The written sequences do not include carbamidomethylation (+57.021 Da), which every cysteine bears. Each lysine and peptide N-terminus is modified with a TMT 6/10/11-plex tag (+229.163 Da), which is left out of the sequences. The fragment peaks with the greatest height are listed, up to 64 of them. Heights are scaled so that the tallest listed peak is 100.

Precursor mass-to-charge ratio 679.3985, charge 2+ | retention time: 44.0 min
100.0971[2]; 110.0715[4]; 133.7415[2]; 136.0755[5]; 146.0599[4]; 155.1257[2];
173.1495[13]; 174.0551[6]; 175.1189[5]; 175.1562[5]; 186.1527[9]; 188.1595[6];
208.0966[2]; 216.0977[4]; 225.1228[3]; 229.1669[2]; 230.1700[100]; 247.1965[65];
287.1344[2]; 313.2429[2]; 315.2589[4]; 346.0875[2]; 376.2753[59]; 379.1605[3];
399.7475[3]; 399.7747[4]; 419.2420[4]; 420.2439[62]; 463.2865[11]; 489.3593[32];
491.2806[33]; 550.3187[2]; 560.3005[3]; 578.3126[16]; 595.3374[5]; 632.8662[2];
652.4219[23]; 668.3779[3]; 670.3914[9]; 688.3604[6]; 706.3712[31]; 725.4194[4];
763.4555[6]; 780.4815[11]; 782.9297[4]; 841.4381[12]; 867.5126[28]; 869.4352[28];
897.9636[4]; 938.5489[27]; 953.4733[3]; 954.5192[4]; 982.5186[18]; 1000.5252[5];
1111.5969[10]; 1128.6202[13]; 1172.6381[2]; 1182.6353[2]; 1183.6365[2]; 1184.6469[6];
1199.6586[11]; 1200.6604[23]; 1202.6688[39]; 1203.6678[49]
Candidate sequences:
#1 W[Trp->Kynurenin]ASQYLK: 0.90
Elemental formula: C58[13C]8H102N12[15N]2O16
Theoretical neutral mass: 1356.7807 Da
Explained intensity: 62%
Measured neutral mass: 1356.782 Da
Residues whose order the peaks leave open: none
Peaks accounted for: 376.2753 -> y1, 489.3593 -> y2, 652.4219 -> y3, 780.4815 -> y4, 867.5126 -> y5, 938.5489 -> y6, 420.2439 -> b1, 491.2806 -> b2, 578.3126 -> b3, 706.3712 -> b4, 869.4352 -> b5, 982.5186 -> b6, 763.4555 -> y4-NH3, 560.3005 -> b3-H2O, 688.3604 -> b4-H2O, 463.2865 -> a2, 550.3187 -> a3, 841.4381 -> a5, 954.5192 -> a6, 670.3914 -> precursor-H2O++, 216.0977 -> int(SQ), 287.1344 -> int(ASQ), 379.1605 -> int(SQY), 136.0755 -> imm(Y), 230.1700 -> tag ion

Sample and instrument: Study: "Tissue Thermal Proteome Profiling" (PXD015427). The sample was obtained from Rattus norvegicus. Thermal proteome profiling is applied to tissues from animals dosed with the histone deacetylase inhibitor panobinostat, and to whole blood, to map proteome-wide thermal stability and organ-specific target and off-target engagement. Samples heated across a temperature range are multiplexed with TMT10 labels, so each run holds several temperature points. Enzyme used for proteolysis: trypsin. Instrument: Q Exactive, HCD.